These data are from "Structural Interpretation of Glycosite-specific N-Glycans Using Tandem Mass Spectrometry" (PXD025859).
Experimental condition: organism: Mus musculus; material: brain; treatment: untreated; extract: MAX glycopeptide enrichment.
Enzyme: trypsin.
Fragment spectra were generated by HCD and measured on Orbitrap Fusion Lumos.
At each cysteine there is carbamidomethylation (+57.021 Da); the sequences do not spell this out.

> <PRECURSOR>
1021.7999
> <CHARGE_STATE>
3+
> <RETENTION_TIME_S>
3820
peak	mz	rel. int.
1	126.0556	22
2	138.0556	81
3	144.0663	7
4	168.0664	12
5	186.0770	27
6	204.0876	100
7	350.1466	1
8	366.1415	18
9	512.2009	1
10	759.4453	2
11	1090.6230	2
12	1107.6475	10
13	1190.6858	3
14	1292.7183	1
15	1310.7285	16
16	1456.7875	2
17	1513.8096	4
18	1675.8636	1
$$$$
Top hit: unidentified